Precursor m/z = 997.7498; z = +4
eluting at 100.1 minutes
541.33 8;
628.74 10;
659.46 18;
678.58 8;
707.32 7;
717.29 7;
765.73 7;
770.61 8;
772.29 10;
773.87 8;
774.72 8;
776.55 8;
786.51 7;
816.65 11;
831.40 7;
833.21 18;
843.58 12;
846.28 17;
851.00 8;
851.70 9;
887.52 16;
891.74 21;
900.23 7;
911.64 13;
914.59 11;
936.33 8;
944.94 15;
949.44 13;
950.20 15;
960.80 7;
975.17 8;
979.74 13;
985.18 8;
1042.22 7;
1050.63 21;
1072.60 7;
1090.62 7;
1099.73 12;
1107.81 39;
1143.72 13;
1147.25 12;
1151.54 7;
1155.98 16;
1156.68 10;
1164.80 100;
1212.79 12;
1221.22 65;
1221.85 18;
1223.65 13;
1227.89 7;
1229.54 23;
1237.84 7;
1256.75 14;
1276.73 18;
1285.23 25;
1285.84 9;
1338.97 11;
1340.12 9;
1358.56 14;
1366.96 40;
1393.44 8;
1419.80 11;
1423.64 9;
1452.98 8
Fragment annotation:
ion	m/z
y6	659.46
y8	887.52
y11	1237.84
y13	1452.98
y14++	776.55
y15++	833.21
y16++	914.59
y17++	950.20
y19++	1050.63
y20++	1107.81
y21++	1164.80
y22++	1221.22
y23++	1285.23
y24++	1366.96
y24+++	911.64
y25++	1423.64
y25+++	949.44
y35+++	1229.54
b9	843.58
b13	1143.72
b14	1256.75
b15	1419.80
b19++	944.94
Interpretation: SSKPSEAGVGSGVIYQINNNSAYIVTNNHVIDGANEIR (prob. 0.99)
Chemical formula: C170H271N51O60 | Monoisotopic mass: 3986.9722 Da | Precursor mass error: -0.5 ppm | Intensity explained: 56% | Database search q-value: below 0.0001 | Residues whose order the peaks leave open: S1-K3, P4-V9, G10-V13, N20-S21, T26-N27, N28-V30, I31-D32, G33-R38

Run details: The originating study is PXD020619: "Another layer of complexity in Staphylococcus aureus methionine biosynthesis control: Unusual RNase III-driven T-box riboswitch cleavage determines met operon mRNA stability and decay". Taxonomy: Staphylococcus aureus subsp. aureus str. Newman. The peptides come from proteins digested with trypsin. Fragmentation method: CID. Fragment tolerance: 0.5 m/z.